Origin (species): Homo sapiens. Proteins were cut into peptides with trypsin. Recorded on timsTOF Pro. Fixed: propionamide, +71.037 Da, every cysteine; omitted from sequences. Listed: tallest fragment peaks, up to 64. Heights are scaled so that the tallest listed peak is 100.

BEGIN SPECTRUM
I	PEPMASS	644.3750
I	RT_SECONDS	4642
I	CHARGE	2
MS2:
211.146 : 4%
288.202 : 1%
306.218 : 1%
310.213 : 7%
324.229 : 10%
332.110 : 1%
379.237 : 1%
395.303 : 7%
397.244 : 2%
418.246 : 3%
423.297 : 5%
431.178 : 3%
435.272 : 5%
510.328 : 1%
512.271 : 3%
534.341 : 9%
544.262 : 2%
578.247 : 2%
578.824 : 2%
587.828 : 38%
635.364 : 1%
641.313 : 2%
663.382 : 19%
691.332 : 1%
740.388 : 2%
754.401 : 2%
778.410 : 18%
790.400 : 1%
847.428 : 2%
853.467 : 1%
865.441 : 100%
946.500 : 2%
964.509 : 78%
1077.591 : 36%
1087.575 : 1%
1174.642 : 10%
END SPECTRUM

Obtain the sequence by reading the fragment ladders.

The precursor appears at m/z 644.3750 with charge 2+; its neutral mass is 1286.735 Da.

The y ladder begins at 19.018 (water plus a proton) and is read from the C-terminus:
y2 288.202: +269.184 = a gap, perhaps L/I + R
y3 435.272: +147.070 = F
y4 534.341: +99.069 = V
y5 663.382: +129.041 = E
y6 778.410: +115.028 = D
y7 865.441: +87.031 = S
y8 964.509: +99.068 = V
y9 1077.591: +113.082 = L/I
y10 1174.642: +97.051 = P
Subtracting the last y ion from MH+: 113.10 = L/I

Stepping through the b ions from the N-terminus, beginning from a proton (1.007):
b2 211.146: +210.139 = a gap, perhaps L/I + P
b3 324.229: +113.083 = L/I
b4 423.297: +99.068 = V
b5 510.328: +87.031 = S
b7 754.401: +244.073 = a gap, perhaps D + E, or M(+15.99) + P
b8 853.467: +99.066 = V
From the last b ion up to MH+ less water: 416.27 = residues left unassigned

The steps fix LPLVSDEVF<269.184>, where a mass stands for residues that they leave open. Mass does not tell L from I, so L stands for either.

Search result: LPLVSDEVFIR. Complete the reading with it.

Gap 269.184 -> IR (269.185)
Total: 1286.723 Da calculated, 1286.735 Da from the precursor.

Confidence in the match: 0.99
Annotated peaks:
y2 288.202
y3 435.272
y4 534.341
y5 663.382
y6 778.410
y7 865.441
y8 964.509
y9 1077.591
y10 1174.642
y10^2 587.828
b2 211.146
b3 324.229
b4 423.297
b5 510.328
b7 754.401
b8 853.467
y3-17 418.246
y7-18 847.428
y8-18 946.500
y10-18^2 578.824
b3-18 306.218
a4 395.303
precursor-18^2 635.364
internal PLV 310.213
internal SDE 332.110
internal PLVS 397.244
internal VSDE 431.178
internal PLVSD 512.271
internal PLVSDE 641.313